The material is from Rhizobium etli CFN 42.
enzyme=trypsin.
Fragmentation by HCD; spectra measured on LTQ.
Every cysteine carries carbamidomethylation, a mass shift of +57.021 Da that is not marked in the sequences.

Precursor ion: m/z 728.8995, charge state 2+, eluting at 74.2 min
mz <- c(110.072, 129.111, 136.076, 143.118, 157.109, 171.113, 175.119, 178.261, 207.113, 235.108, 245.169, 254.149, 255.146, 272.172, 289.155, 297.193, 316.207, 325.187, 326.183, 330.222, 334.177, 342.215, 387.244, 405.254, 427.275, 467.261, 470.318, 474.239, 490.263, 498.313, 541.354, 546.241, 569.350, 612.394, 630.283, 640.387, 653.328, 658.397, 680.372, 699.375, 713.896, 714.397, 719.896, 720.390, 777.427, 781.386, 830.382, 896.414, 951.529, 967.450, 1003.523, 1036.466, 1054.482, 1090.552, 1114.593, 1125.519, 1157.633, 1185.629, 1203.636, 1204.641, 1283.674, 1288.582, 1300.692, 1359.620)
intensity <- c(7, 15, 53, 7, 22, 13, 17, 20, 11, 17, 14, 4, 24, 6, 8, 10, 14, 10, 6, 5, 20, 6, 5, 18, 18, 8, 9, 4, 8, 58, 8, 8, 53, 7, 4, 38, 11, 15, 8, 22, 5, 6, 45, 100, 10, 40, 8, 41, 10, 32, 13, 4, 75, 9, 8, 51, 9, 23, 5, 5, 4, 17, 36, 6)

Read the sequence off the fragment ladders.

For precursor m/z 728.8995 and charge 2+: neutral mass 1455.784 Da.

Start at 19.018 (water plus a proton) and follow the y series from the C-terminus:
y1 175.119: +156.101 = R
y2 272.172: +97.053 = P
y ion 777.427: +505.255 = a stretch of undetermined residues
y ion 1003.523: +226.096 = a gap (could be E + P, in either order)
y ion 1090.552: +87.029 = S
y ion 1203.636: +113.084 = L/I
y ion 1300.692: +97.056 = P
Whole peptide (MH+) minus the last y ion: 156.10 = R

b ladder from the N-terminus, baseline proton = 1.007:
b ion 680.372: +679.365 = a stretch of undetermined residues
b ion 951.529: +271.157 = a stretch of undetermined residues
b ion 1114.593: +163.064 = Y
b ion 1185.629: +71.036 = A
From the last b ion to the whole peptide (MH+ - H2O): 253.15 = a gap (could be P + R, in either order)

That gives RPLS{226.096}{271.157}YAPR; these steps do not settle the rest. Leu and Ile weigh the same, so both are written L.

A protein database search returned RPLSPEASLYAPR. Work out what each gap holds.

- PE: calculated 226.095, observed 226.096
- ASL: calculated 271.153, observed 271.157
Calculated mass 1455.783 Da; observed 1455.784 Da.

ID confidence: 0.99
Fragment ions: 720.390 -> p-NH3(2+), 136.076 -> imm(Y), 719.896 -> p-H2O(2+), 1300.692 -> y12, 255.146 -> y2-NH3, 1185.629 -> b11, 157.109 -> y1-H2O, 175.119 -> y1, 1003.523 -> y9, 951.529 -> b9, 777.427 -> y7, 1157.633 -> a11, 1090.552 -> y10, 467.261 -> b9-H2O(2+), 1114.593 -> b10, 680.372 -> b6, 272.172 -> y2, 326.183 -> y3-NH3, 1204.641 -> y11 iso1, 1203.636 -> y11, 1283.674 -> y12-NH3